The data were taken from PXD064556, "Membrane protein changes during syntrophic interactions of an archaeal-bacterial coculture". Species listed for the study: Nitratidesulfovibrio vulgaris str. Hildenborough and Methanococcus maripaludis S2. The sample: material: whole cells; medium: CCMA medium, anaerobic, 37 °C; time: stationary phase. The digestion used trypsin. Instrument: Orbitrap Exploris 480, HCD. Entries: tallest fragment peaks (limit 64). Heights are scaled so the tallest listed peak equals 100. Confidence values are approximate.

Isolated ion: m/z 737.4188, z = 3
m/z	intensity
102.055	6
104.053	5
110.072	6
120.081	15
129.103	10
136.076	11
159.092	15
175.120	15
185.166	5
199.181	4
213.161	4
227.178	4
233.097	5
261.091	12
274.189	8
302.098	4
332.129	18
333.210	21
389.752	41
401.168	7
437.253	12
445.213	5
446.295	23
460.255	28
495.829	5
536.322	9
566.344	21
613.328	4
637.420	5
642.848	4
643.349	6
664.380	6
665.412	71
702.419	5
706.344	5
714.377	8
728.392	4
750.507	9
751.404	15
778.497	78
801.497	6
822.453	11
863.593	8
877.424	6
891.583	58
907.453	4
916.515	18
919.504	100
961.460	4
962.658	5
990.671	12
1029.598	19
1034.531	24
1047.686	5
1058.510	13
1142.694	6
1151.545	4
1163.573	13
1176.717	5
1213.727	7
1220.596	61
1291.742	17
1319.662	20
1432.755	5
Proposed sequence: RAPGLAVILVGEDPASQVYVR
Probability correct: 99%
Cleavages seen: 14 of 20; Protein: Bifunctional protein FolD (folD, Q72F91); Order not fixed by the main ion series: R1-A6, A15-S16
Labelled peaks:
- 102.06: imm. E
- 136.08: imm. Y
- 175.12: y(1)
- 185.17: int(VI-CO)
- 199.18: int(IL-CO)
- 213.16: int(VI)
- 227.18: int(IL)
- 274.19: y(2)
- 302.10: int(GED)
- 333.21: b(7)²⁺
- 389.75: b(8)²⁺
- 401.17: int(VGED)
- 437.25: y(3)
- 446.30: b(9)²⁺
- 460.26: y(8)²⁺
- 495.83: b(10)²⁺
- 536.32: y(4)
- 566.34: b(6)
- 637.42: a(7)
- 664.38: y(5)
- 665.41: b(7)
- 750.51: a(8)
- 778.50: b(8)
- 822.45: y(7)
- 891.58: b(9)
- 919.50: y(8)
- 1034.53: y(9)
- 1163.57: y(10)
- 1176.72: b(12)
- 1220.60: y(11)
- 1291.74: b(13)
- 1319.66: y(12)
- 1432.76: y(13)